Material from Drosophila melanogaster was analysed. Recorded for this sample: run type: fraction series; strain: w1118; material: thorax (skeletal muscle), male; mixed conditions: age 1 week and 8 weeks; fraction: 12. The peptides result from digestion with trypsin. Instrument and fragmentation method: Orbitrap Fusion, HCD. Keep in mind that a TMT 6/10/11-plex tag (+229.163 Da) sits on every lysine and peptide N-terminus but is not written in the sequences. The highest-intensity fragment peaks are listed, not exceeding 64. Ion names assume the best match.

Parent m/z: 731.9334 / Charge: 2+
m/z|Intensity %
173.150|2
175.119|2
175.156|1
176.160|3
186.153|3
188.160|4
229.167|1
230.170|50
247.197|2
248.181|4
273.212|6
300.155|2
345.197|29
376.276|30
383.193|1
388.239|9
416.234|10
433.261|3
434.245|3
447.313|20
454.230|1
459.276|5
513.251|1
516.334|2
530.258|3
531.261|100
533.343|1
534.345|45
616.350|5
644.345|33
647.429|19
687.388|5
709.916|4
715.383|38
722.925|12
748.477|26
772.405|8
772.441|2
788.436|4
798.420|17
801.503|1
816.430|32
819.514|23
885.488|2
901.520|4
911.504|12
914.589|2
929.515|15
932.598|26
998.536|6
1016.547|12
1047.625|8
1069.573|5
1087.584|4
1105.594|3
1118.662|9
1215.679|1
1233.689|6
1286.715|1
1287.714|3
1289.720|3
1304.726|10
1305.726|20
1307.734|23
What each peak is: y1 +K (376.276), y2 +A (447.313), y3 +S (534.345), y4 +I (647.429), y5 +T (748.477), y6 +A (819.514), y7 +L (932.598), y8 +D (1047.625), y9 +A (1118.662), b1 +D (345.197), b2 +A (416.234), b3 +D (531.261), b4 +L (644.345), b5 +A (715.383), b6 +T (816.430), b7 +I (929.515), b8 +S (1016.547), b9 +A (1087.584), y3-H2O (516.334), y6-H2O (801.503), y7-H2O (914.589), b3-H2O (513.251), b6-H2O (798.420), b7-H2O (911.504), b8-H2O (998.536), b9-H2O (1069.573), a2 (388.239), a4 (616.350), a5 (687.388), a6 (788.436), a7 (901.520), parent-H2O^2 (722.925), int(ADL) (300.155), whole tag (230.170)
Leading candidate: DADLATISAK
Chance of being right: 0.90
Alternative assignments: none in contention
Chemical formula: C58[13C]8H113N13[15N]2O21 | Share of listed intensity explained: 82% | Bond coverage: 9 of 9 | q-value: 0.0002 | Organism: Drosophila melanogaster | Observed mass: 1461.852 Da | Order not fixed by the main ion series: none